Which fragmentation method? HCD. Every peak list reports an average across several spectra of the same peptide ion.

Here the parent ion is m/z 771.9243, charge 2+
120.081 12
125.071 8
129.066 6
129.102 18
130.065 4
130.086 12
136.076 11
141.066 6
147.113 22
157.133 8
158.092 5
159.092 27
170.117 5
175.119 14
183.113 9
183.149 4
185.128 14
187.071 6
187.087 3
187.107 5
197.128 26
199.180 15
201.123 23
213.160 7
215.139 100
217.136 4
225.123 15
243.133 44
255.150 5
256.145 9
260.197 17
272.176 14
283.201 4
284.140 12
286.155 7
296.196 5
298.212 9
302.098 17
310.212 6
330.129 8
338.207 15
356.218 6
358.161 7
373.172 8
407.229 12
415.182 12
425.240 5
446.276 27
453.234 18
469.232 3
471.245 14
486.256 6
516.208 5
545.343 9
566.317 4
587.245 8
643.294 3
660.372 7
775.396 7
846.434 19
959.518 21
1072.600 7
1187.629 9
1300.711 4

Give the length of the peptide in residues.
Number of residues: 13.

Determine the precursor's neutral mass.
The m/z less the proton mass (1.00728), all multiplied by 2, is 1541.834 Da.

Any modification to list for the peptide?
Negative.

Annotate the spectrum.
ion	m/z
a2	215.139
b2	243.133
y3	446.276
imm. W	159.092
y1	147.113
y8	959.518
y7	846.434
b4-H2O	453.234
y1-H2O	129.102
y2	260.197
ADD internal	302.098
b3-H2O	338.207
b2-H2O	225.123
b4	471.245
LA internal	185.128
y1-NH3	130.086
LADD internal	415.182
ILA internal	298.212
y10	1187.629
y4	545.343
DDV internal	330.129
LA-CO internal	157.133
y5	660.372
y6	775.396
VW internal	286.155
y9	1072.600
AD internal	187.071
b3	356.218
DDVW internal	516.208
y11	1300.711
b5-H2O	566.317

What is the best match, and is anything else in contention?
ELLDILADDVWLK
Confidence: 99%

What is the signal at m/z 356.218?
Ion b3 is the peak at m/z 356.218: the first 3 residues (ELL), charge 1+.

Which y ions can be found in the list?
y1, y2, y3, y4, y5, y6, y7, y8, y9, y10 and y11.

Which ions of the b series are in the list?
b2, b3 and b4.